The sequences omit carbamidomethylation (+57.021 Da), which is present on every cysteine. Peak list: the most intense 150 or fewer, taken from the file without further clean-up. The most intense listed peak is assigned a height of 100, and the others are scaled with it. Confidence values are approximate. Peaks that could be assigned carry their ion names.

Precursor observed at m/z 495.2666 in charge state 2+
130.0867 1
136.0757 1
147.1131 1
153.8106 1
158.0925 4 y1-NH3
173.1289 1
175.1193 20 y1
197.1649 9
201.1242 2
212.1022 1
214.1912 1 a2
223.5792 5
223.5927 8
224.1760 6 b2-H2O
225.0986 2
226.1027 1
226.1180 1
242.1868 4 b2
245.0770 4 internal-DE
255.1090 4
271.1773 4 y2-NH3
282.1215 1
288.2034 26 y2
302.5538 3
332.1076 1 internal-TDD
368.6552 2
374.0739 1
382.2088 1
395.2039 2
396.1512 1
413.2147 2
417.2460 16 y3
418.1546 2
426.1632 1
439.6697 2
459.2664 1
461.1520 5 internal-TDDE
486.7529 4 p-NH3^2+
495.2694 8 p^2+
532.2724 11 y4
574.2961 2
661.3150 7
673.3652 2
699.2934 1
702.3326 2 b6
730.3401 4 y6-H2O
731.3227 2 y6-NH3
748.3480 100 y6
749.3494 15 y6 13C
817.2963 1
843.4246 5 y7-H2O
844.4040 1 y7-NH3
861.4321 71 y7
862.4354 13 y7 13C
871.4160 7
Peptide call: KITDDELR - confident, 99%
Error: -0.3 ppm
Matched intensity: 80%
Precursor neutral mass: 988.519 Da
Peptide ends: one end was not made by the enzyme

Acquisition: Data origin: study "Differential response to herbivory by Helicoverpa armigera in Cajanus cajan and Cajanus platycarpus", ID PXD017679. The sample was sourced from Cajanus cajan. Experimental condition: material: leaf. Protease used: trypsin. Which instrument? Q Exactive HF.